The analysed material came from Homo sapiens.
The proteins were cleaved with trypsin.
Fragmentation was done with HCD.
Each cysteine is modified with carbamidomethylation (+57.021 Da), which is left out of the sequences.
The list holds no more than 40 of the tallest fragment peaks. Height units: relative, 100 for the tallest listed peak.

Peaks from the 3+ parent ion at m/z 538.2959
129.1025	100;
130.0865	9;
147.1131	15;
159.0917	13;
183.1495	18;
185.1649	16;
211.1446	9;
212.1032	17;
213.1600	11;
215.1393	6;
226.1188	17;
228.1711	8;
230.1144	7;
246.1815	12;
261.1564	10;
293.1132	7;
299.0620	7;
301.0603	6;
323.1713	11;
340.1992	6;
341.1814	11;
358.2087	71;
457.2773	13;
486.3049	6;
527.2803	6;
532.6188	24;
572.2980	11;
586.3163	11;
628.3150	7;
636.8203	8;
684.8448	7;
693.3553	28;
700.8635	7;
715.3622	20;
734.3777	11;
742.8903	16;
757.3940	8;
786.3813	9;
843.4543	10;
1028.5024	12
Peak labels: 147.11 [y(1) +K], 261.16 [y(2) +N], 358.21 [y(3) +P], 457.28 [y(4) +V], 586.32 [y(5) +E], 715.36 [y(6) +E], 843.45 [y(7) +K], 572.30 [y(9)²⁺ +WN], 636.82 [y(10)²⁺ +E], 693.36 [y(11)²⁺ +L], 742.89 [y(12)²⁺ +V], 228.17 [b(2) +KV], 129.10 [y(1)-H2O], 130.09 [y(1)-NH3], 340.20 [y(3)-H2O], 341.18 [y(3)-NH3], 684.84 [y(11)-NH3²⁺], 734.38 [y(12)-NH3²⁺], 211.14 [b(2)-NH3], 532.62 [prec-NH3³⁺], 185.16 [int(VL-CO)], 212.10 [int(PN)], 213.16 [int(VL)], 159.09 [W immonium]
Best candidate: KVLEWNKEEVPNK
Conf.: 99%
Other possibilities: n/a
Modified residues: none
Chemical formula: C73H117N19O22
Calculated monoisotopic mass: 1611.8621 Da
Cleavages seen: 11 of 12
Protein match: Outer dynein arm-docking complex subunit 4 (ODAD4, Q96NG3)
Residues: 303-315
Observed mass: 1611.866 Da
Order not shown by the fragments: W5-N6